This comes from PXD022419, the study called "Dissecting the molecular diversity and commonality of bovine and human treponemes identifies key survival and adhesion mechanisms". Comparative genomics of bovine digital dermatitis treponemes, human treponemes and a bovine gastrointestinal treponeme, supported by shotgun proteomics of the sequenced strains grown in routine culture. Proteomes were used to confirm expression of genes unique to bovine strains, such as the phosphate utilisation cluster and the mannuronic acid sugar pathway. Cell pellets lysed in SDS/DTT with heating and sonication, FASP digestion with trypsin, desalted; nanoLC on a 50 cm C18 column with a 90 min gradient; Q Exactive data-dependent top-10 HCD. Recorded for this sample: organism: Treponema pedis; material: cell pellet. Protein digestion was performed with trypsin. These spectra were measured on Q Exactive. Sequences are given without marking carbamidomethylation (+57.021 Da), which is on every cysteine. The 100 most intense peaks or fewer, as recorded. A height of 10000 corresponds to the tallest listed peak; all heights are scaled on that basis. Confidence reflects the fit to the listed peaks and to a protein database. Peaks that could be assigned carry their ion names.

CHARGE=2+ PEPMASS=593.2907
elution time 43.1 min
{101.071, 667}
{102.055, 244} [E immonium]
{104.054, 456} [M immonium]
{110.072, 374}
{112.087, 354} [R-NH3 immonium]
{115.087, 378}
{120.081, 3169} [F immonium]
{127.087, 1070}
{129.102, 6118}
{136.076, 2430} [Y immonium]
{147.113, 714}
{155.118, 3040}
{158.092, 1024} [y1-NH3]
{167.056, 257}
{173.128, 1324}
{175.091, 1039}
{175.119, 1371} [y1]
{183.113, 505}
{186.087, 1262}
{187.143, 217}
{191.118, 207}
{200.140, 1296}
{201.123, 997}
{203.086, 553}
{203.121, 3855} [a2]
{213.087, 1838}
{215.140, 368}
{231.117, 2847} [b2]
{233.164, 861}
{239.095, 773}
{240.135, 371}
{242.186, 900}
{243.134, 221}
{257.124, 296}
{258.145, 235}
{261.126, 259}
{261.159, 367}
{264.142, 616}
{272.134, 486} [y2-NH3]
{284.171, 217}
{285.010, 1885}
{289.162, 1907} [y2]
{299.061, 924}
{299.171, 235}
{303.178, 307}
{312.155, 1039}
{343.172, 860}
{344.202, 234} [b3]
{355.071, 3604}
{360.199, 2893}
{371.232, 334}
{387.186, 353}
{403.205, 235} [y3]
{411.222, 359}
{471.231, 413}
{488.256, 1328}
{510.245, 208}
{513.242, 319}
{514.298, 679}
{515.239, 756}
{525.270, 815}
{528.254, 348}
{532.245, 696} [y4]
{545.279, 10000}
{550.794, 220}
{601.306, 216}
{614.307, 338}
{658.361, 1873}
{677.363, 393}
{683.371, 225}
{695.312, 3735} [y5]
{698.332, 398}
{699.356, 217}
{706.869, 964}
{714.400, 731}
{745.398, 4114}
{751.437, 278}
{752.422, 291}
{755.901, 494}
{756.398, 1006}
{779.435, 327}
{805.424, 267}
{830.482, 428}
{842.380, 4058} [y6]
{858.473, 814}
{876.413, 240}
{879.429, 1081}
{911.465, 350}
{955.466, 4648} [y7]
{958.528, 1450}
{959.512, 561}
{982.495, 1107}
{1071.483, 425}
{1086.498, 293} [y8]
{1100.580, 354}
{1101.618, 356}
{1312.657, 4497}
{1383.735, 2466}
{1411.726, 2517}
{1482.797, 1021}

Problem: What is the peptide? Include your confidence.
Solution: VMLFYENNR
Posterior probability: 0.99

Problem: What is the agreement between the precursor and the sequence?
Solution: Calc. m/z 593.2897, error +1.7 ppm.

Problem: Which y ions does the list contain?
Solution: y1, y2, y3, y4, y5, y6, y7 and y8.

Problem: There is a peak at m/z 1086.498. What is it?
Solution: m/z 1086.498, ion y8, the last 8 residues (MLFYENNR), charge 1+.

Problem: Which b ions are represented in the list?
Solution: b2 and b3.